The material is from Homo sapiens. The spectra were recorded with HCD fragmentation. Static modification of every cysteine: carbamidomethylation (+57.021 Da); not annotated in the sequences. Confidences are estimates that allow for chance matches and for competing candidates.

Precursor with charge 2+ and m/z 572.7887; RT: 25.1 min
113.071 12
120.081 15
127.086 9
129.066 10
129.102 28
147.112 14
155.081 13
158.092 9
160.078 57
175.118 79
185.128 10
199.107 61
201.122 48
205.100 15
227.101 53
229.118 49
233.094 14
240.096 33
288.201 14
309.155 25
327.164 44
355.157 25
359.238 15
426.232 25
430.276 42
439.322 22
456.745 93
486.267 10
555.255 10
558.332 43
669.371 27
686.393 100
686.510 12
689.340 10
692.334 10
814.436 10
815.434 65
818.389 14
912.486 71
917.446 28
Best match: MTPEQQAAIR [firm, 99%]
Mods: none
Theoretical neutral mass: 1143.5706 Da
Intensity explained: 59%
Cleavages seen: 8 of 9
Protein's organism: Homo sapiens
Matched peaks: 158.092: y1-NH3 | 175.118: y1 | 185.128: AI internal | 199.107: TP internal | 205.100: a2 | 227.101: PE internal | 233.094: b2 | 288.201: y2 | 355.157: PEQ internal | 359.238: y3 | 430.276: y4 | 456.745: y8++ | 558.332: y5 | 669.371: y6-NH3 | 686.393: y6 | 815.434: y7 | 912.486: y8